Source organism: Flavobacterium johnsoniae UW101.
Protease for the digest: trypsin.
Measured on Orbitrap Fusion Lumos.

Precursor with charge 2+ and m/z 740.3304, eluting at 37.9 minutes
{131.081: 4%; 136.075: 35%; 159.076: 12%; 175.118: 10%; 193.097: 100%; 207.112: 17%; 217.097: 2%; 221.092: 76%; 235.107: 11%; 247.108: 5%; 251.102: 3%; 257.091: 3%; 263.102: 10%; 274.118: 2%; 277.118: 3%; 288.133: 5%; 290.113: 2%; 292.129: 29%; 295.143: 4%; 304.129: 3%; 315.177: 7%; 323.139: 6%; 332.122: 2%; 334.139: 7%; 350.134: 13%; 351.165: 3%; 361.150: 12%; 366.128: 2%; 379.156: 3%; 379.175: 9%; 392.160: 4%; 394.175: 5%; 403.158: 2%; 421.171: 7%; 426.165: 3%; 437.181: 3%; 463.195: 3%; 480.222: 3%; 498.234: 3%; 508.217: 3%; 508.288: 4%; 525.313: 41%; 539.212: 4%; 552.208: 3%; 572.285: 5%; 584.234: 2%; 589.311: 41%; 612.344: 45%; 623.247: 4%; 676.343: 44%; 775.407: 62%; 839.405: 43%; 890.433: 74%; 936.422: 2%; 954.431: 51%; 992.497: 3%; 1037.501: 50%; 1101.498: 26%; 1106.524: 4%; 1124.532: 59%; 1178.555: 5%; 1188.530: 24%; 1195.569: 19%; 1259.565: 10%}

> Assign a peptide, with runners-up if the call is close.
GYASFDYSPIGM(ox)R
Assignment confidence: confident, 99%

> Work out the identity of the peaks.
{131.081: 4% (int AS-CO); 136.075: 35% (immonium Y); 159.076: 12% (int AS); 175.118: 10% (y_1); 193.097: 100% (a_2); 207.112: 17% (int YA-CO); 217.097: 2% (none); 221.092: 76% (b_2); 235.107: 11% (int YA); 247.108: 5% (none); 251.102: 3% (int YS); 257.091: 3% (none); 263.102: 10% (int FD); 274.118: 2% (b_3-H2O); 277.118: 3% (none); 288.133: 5% (none); 290.113: 2% (none); 292.129: 29% (b_3); 295.143: 4% (none); 304.129: 3% (none); 315.177: 7% (y_3-CH4SO); 323.139: 6% (none); 332.122: 2% (int SFD-H2O); 334.139: 7% (none); 350.134: 13% (int SFD); 351.165: 3% (a_4); 361.150: 12% (b_4-H2O); 366.128: 2% (int DYS); 379.156: 3% (b_4); 379.175: 9% (y_3); 392.160: 4% (none); 394.175: 5% (none); 403.158: 2% (none); 421.171: 7% (int ASFD); 426.165: 3% (int FDY); 437.181: 3% (none); 463.195: 3% (none); 480.222: 3% (none); 498.234: 3% (none); 508.217: 3% (b_5-H2O); 508.288: 4% (none); 525.313: 41% (y_5-CH4SO); 539.212: 4% (none); 552.208: 3% (none); 572.285: 5% (y_5-NH3); 584.234: 2% (none); 589.311: 41% (y_5); 612.344: 45% (y_6-CH4SO); 623.247: 4% (b_6-H2O); 676.343: 44% (y_6); 775.407: 62% (y_7-CH4SO); 839.405: 43% (y_7); 890.433: 74% (y_8-CH4SO); 936.422: 2% (y_8-H2O); 954.431: 51% (y_8); 992.497: 3% (none); 1037.501: 50% (y_9-CH4SO); 1101.498: 26% (none); 1106.524: 4% (none); 1124.532: 59% (y_10-CH4SO); 1178.555: 5% (none); 1188.530: 24% (y_10); 1195.569: 19% (y_11-CH4SO); 1259.565: 10% (y_11)}

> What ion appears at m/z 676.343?
m/z 676.343 represents y_6, namely the last 6 residues (SPIGMR), charge 1+.

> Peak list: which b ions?
b2, b3 and b4.

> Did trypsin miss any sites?
Zero.

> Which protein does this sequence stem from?
Elongation factor 4 (lepA, A5FLU8), residues 466 to 478.